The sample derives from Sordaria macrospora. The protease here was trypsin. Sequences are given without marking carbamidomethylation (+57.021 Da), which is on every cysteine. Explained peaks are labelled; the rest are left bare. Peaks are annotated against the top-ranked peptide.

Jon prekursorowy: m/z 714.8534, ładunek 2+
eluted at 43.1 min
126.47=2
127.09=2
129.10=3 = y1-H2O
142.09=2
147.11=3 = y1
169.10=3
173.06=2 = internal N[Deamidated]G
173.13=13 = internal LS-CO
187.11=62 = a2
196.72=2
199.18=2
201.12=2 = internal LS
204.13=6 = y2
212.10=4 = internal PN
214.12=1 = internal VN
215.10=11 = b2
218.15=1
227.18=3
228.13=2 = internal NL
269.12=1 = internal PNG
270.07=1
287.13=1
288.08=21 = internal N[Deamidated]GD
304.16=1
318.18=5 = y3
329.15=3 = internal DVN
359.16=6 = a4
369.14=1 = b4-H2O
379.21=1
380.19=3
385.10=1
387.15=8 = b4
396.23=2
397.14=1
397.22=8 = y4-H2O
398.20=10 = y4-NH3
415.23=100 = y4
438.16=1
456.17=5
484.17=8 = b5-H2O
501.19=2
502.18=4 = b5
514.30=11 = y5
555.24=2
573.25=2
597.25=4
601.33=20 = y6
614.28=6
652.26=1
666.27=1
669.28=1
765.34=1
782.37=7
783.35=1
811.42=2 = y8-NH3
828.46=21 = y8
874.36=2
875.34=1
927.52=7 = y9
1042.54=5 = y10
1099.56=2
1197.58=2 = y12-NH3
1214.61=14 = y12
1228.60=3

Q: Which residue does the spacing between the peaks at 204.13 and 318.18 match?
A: The interval measures 114.05 and matches asparagine (N), residue mass 114.04.

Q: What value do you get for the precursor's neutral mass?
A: A neutral mass of 1427.692 Da follows from (m/z − 1.00728) × 2.

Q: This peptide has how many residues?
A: Length: 14 residues.

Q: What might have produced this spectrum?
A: DVN[Deamidated]GDVNLSVPNGK
Assignment confidence: 85%

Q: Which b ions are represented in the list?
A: b2, b4 and b5.

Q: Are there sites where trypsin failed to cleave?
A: No missed sites.

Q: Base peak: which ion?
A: m/z 415.23, ion y4, the last 4 residues (PNGK), charge 1+.

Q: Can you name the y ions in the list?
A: y1, y2, y3, y4, y5, y6, y8, y9, y10 and y12.